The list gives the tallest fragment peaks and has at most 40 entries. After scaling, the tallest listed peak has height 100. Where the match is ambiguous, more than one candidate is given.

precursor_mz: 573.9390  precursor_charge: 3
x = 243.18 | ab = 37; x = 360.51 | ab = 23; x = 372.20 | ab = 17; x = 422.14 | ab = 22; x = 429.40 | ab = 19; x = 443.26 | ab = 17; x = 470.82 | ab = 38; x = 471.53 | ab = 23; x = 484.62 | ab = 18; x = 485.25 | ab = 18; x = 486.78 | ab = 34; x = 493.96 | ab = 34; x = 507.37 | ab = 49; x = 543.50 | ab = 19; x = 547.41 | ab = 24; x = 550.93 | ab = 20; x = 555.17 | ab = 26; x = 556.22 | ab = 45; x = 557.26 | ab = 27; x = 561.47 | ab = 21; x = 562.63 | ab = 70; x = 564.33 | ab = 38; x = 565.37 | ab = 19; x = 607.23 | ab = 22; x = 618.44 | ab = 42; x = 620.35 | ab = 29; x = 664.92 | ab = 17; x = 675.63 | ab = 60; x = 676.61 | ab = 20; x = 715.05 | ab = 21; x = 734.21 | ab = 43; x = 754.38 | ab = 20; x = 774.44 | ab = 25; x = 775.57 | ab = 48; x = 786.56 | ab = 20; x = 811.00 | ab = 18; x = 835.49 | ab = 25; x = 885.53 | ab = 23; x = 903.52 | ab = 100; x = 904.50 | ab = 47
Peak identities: 507.37 (y4); 775.57 (y13^2+); 493.96 (b9^2+); 620.35 (y5); 835.49 (y7); 885.53 (b8); 607.23 (b11^2+); 550.93 (b10^2+); 754.38 (b7); 811.00 (y14^2+); 443.26 (b8^2+); 664.92 (b12^2+)
Rank 1: VAKDPENMTNLDAC[+71.0371]K, firm, 99%
Modifications: propionamide on C14
Molecular formula: C70H118N20O26S2
Monoisotopic mass: 1718.7968 Da
Protein match: 2-methylserine hydroxymethyltransferase (mshmt, A0A4P9CBU7)
Location: 384-398
Measured neutral mass: 1718.795 Da
Residues the ladder does not order: K3-N7, A13-K15

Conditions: The sample was obtained from Eubacterium maltosivorans. Cells harvested at late exponential phase; in-stage-tip preparation with DTT reduction, acrylamide alkylation, on-tip trypsin digestion on C18 membranes; nanoLC-MS/MS on an LTQ-Orbitrap XL. Proteins were cut into peptides with trypsin. Fragmentation was carried out by CID. Low-resolution MS/MS; allow 0.5 m/z on fragment masses.